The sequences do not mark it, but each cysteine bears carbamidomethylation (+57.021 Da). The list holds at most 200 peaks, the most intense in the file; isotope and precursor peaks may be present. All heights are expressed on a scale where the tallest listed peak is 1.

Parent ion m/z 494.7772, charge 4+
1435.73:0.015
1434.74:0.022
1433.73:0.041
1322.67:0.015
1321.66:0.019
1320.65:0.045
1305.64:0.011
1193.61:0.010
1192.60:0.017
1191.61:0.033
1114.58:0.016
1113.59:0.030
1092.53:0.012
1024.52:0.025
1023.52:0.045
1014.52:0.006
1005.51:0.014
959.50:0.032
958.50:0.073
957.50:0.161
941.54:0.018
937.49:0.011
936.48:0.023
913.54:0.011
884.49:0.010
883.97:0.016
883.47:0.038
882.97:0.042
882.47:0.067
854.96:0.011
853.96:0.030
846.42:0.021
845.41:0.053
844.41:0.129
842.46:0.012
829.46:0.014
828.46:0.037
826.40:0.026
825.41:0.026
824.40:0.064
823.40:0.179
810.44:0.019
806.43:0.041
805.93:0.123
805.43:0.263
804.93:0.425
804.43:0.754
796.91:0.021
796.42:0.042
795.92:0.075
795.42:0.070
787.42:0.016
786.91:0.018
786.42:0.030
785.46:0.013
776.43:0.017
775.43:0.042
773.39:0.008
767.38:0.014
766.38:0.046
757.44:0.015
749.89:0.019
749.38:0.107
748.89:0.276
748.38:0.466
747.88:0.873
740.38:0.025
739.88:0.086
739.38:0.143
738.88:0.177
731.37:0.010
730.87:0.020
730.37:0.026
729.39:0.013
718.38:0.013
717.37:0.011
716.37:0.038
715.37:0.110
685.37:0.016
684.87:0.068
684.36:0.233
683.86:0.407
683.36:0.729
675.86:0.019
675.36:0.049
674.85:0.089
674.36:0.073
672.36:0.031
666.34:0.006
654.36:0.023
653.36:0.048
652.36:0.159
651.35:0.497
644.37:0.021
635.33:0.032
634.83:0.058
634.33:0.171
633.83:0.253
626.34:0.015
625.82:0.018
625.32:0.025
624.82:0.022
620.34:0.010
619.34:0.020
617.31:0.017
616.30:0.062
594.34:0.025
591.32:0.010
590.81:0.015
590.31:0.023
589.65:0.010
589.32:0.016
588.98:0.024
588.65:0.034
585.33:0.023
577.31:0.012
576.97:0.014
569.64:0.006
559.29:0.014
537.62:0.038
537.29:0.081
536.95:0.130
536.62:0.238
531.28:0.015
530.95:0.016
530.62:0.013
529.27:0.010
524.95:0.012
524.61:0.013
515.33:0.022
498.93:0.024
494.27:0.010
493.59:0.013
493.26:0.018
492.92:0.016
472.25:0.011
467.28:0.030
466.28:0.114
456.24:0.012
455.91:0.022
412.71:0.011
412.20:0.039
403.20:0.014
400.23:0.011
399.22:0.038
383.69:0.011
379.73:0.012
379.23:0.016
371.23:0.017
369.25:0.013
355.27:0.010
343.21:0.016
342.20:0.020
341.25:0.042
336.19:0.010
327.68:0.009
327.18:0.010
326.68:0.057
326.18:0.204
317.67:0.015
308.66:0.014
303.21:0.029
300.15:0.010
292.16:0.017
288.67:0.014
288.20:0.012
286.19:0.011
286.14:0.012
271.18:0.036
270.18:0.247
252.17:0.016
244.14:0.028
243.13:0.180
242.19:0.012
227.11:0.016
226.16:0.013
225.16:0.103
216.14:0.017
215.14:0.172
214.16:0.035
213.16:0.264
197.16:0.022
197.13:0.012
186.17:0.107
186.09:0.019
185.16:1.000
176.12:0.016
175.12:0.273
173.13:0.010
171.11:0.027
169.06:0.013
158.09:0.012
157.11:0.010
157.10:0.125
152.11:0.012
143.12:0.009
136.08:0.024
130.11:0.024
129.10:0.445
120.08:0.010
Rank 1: VLGVLEVSRSIGDGQYKR [confident]
Mods: none
Theoretical neutral mass: 1975.0851 Da
Intensity explained: 85%
Bond coverage: 16 of 17
Protein match: Integrin-linked kinase-associated serine/threonine phosphatase 2C (ILKAP, Q9H0C8)
Species: Homo sapiens
Order taken from the database: S10-I11
Annotated peaks: 185.16 (a2), 747.88 (y13^2+), 804.43 (y14^2+), 683.36 (y12^2+), 651.35 (y5), 748.38 (y13^2+ 13C), 129.10 (internal GV-28), 804.93 (y14^2+ 13C), 683.86 (y12^2+ 13C), 748.89 (y13^2+ 13C2), 175.12 (y1), 213.16 (b2), 805.43 (y14^2+ 13C2), 633.83 (y11^2+), 270.18 (b3), 536.62 (y14^3+), 684.36 (y12^2+ 13C2), 326.18 (y5^2+), 243.13 (internal LE), 823.40 (y7), 738.88 (y13-18^2+), 215.14 (internal LE-28), 634.33 (y11^2+ 13C), 652.36 (y5 13C), 739.38 (y13-18^2+ 13C), 536.95 (y14^3+ 13C), 157.10 (internal GV), 805.93 (y14^2+ 13C3), 466.28 (y3), 186.17 (a2 13C), 749.38 (y13^2+ 13C3), 674.85 (y12-17^2+), 739.88 (y13-18^2+ 13C2), 537.29 (y14^3+ 13C2), 795.92 (y14-17^2+), 674.36 (y12-18^2+), 795.42 (y14-18^2+), 684.87 (y12^2+ 13C3), 882.47 (y16^2+), 824.40 (y7 13C), 634.83 (y11^2+ 13C2), 326.68 (y5^2+ 13C), 675.36 (y12-17^2+ 13C), 653.36 (y5 13C2), 766.38 (y6), 1023.52 (y9), 341.25 (a4), 796.42 (y14-17^2+ 13C), 882.97 (y16^2+ 13C), 412.20 (y7^2+), 399.22 (internal GVLE), 537.62 (y14^3+ 13C3), 883.47 (y16^2+ 13C2), 271.18 (b3 13C), 214.16 (b2 13C), 588.65 (y16^3+), 635.33 (y11^2+ 13C3), 467.28 (y3 13C), 853.96 (y15^2+), 303.21 (y2), 244.14 (internal LE 13C), 171.11 (internal LG), 826.40 (y7 13C3), 825.41 (y7 13C2), 740.38 (y13-18^2+ 13C3), 625.32 (y11-17^2+), 1024.52 (y9 13C), 594.34 (y4), 130.11 (internal GV-28 13C), 498.93 (y13^3+), 588.98 (y16^3+ 13C), 136.08 (imm Y), 590.31 (y10^2+), 654.36 (y5 13C3), 624.82 (y11-18^2+), 455.91 (y12^3+), 796.91 (y14-17^2+ 13C2), 342.20 (internal VLE), 675.86 (y12-17^2+ 13C2), 186.09 (internal GQ), 625.82 (y11-17^2+ 13C), 216.14 (internal LE-28 13C), 292.16 (internal YK), 176.12 (y1 13C), 589.32 (y16^3+ 13C2), 343.21 (internal VSR), 883.97 (y16^2+ 13C3), 252.17 (b3-18), 626.34 (y17^3+), 317.67 (y5-17^2+), 590.81 (y10^2+ 13C), 767.38 (y6 13C), 403.20 (y7-18^2+), 1005.51 (y9-18), 369.25 (b4), 158.09 (y1-17), 456.24 (y12^3+ 13C), 242.19 (a3), 286.14 (internal IGD), 383.69 (y6^2+), 412.71 (y7^2+ 13C), 472.25 (internal EVSR), 286.19 (y2-17), 400.23 (internal GVLE 13C), 591.32 (y10^2+ 13C2), 327.18 (y5^2+ 13C2), 157.11 (y1-18), 589.65 (y16^3+ 13C3), 143.12 (internal LG-28), 569.64 (y15^3+)

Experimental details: Organism(s): Homo sapiens. Proteolytic enzyme: trypsin. Which fragmentation method? HCD.